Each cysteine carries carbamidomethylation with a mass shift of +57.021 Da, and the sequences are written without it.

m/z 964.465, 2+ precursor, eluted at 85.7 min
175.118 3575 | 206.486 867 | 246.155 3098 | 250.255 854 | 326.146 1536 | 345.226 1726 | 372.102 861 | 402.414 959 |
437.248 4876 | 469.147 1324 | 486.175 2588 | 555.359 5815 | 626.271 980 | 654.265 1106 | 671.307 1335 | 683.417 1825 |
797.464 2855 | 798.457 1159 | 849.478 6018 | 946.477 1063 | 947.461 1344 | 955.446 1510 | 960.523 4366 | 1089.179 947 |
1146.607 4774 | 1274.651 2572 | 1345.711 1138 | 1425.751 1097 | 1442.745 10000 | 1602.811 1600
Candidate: PGGNCPAQWYNQPLVAR
Posterior probability: 99%
Modifications: only the fixed ones
Formula: C85H126N26O24S
Monoisotopic mass: 1926.9159 Da
Intensity explained: 73%
Protein: Cell wall hydrolase (BATR1942_19960, A0ABM5M444)
Order not fixed by the main ion series: P1-N4, P13-L14
Assigned peaks: y1 = 175.118; y2 = 246.155; b4 = 326.146; y3 = 345.226; b5-NH3 = 469.147; b5 = 486.175; y5 = 555.359; a7 = 626.271; b7 = 654.265; y6 = 683.417; y7 = 797.464; precursor-H2O(2+) = 955.446; y8 = 960.523; y9 = 1146.607; y10 = 1274.651; y11 = 1345.711; y12-NH3 = 1425.751; y12 = 1442.745; y13 = 1602.811

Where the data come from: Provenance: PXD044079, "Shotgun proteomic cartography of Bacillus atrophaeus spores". The sample material stems from Bacillus atrophaeus ATCC 9372. Sample conditions: strain: ATCC 9372; material: spores; extract: SDS-PAGE single band, trypsin digest. The sample was digested using trypsin. The spectra were recorded on Q Exactive HF.